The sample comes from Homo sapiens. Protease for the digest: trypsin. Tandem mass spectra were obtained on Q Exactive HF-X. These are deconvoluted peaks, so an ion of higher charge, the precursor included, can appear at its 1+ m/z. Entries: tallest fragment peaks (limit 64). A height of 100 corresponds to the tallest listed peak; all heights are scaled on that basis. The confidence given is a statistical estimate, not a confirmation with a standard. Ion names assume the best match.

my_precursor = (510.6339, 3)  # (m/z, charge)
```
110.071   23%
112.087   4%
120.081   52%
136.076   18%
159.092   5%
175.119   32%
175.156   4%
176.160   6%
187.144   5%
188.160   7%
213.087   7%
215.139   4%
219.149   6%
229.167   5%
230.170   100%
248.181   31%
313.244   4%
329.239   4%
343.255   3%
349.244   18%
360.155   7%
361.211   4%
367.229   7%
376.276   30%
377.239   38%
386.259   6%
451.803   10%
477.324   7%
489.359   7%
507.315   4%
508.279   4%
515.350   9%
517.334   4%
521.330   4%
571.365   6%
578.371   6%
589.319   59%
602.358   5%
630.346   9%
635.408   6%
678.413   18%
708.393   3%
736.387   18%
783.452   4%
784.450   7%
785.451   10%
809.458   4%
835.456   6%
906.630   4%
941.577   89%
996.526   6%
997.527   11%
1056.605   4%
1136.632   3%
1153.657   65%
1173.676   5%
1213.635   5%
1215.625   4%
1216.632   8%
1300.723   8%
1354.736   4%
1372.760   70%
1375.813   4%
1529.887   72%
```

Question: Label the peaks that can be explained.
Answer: [(175.119, "y1 +R"), (941.577, "y5"), (1056.605, "y6 +D"), (1153.657, "y7 +P"), (377.239, "b1 +[+229.1629]-F"), (589.319, "b3 +PD"), (736.387, "b4 +F"), (835.456, "b5 +V"), (515.350, "y2-NH3"), (678.413, "y3-NH3"), (1136.632, "y7-NH3"), (349.244, "a1"), (708.393, "a4"), (1529.887, "precursor"), (213.087, "PD internal"), (360.155, "PDF internal"), (521.330, "YK[+229.1629] internal"), (112.087, "immonium R-NH3"), (120.081, "immonium F"), (136.076, "immonium Y"), (230.170, "tag ion")]

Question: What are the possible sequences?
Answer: [+229.1629]-FPDFVYK[+229.1629]R
Posterior probability: 0.99

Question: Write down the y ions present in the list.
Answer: y1, y5, y6 and y7.

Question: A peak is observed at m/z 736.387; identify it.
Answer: m/z 736.387 = b4; the first 4 residues (FPDF), charge 1+.

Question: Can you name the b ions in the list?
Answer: b1, b3, b4 and b5.

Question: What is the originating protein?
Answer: Dihydropyrimidinase-related protein 2 (DPYSL2, Q16555), residues 474 to 481 (not unique: other genes encoding it, 1).